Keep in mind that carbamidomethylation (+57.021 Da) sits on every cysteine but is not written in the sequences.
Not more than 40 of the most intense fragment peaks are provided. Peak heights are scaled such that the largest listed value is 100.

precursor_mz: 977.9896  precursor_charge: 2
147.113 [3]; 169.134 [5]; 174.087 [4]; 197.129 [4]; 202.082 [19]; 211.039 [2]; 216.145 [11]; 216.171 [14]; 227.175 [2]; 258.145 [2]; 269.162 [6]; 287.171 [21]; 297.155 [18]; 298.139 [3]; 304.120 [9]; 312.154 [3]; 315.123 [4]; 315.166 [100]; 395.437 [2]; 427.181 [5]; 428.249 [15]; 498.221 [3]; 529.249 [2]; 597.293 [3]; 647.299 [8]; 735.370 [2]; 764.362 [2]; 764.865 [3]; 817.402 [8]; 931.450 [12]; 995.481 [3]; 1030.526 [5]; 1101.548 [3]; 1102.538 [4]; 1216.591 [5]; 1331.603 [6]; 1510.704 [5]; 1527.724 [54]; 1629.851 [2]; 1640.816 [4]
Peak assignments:
| m/z | ion |
|---|---|
| 147.113 | y1 |
| 647.299 | y5 |
| 817.402 | y7 |
| 931.450 | y8 |
| 1030.526 | y9 |
| 1101.548 | y10 |
| 1216.591 | y11 |
| 1331.603 | y12 |
| 1527.724 | y14 |
| 764.362 | y14++ |
| 1640.816 | y15 |
| 202.082 | b2 |
| 315.166 | b3 |
| 428.249 | b4 |
| 258.145 | y2-NH3 |
| 1510.704 | y14-NH3 |
| 297.155 | b3-H2O |
| 298.139 | b3-NH3 |
| 174.087 | a2 |
| 287.171 | a3 |
| 169.134 | int. PV-CO |
| 197.129 | int. PV |
| 227.175 | int. LL |
| 312.154 | int. PVD |
| 427.181 | int. PVDD |
| 498.221 | int. PVDDA |
| 764.865 | y14++ 13C |
Candidate sequences:
1. NSLLPVDDAVNGLNEEQK (near certain)
Precursor mass error: +0.2 ppm
Explained intensity: 83%
Protein match: Isovaleryl-CoA dehydrogenase, mitochondrial (IVD, Q3SZI8)
Position in protein: 33-50
Order not fixed by the main ion series: N1-S2, P5-V6, G12-L13, N14-Q17

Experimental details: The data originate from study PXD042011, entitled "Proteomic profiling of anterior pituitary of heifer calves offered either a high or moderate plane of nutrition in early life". The sample analysed here came from Bos taurus. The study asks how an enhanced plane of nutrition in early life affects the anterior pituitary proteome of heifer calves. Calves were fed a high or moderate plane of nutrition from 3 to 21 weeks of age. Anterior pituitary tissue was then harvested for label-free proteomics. Experimental condition: material: anterior pituitary; time: 21 weeks of age. Peptides were produced with trypsin as the protease. Acquisition details: instrument Q Exactive HF, fragmentation HCD.